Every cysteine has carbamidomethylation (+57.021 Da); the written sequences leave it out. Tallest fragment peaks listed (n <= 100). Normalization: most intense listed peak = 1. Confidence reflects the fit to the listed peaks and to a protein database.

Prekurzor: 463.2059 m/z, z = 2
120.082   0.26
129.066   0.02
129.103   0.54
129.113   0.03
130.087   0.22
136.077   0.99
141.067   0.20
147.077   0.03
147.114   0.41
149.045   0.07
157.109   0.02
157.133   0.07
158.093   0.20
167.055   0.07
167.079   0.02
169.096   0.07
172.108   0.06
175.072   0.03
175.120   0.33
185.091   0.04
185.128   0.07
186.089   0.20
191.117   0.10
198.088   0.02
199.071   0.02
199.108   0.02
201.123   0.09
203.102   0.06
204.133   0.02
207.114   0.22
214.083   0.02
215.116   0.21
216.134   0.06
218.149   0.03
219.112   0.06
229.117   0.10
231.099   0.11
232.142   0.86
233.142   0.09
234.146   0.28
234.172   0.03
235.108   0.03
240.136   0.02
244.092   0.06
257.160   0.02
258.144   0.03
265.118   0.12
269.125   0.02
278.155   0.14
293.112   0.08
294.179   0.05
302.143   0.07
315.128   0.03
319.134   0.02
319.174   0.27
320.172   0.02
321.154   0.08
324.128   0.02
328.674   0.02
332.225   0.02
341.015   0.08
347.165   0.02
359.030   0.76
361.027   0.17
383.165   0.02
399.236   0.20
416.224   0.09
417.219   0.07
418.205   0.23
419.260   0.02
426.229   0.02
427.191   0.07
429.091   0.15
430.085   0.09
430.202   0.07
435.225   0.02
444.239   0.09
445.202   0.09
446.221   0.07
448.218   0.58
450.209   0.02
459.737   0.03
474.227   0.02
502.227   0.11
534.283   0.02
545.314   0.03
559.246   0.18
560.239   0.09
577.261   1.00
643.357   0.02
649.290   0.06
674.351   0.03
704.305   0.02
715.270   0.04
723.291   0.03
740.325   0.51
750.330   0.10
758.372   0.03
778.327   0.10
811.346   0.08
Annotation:
  577.261 y5
  136.077 immonium Y
  232.142 y2
  448.218 y4
  740.325 y6
  175.120 y1
  319.174 y3
  207.114 internal-AY-CO
  215.116 y2-NH3
  158.093 a3
  186.089 b3
  559.246 y5-H2O
  560.239 y5-NH3
  129.113 immonium R
  235.108 internal-AY
  129.066 internal-GA
  157.109 y1-H2O
Call: GGAYEESGR (confident)
Mods: none
Elemental formula: C37H56N12O16
Monoisotopic mass: 924.3937 Da
Explained intensity: 44%
Bonds covered: 6 of 8
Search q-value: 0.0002
Precursor neutral mass: 924.397 Da
Residues whose order the peaks leave open: G1-A3

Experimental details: Organism: Arabidopsis thaliana. Digestion protease: trypsin. Mass spectrometer used: Q Exactive.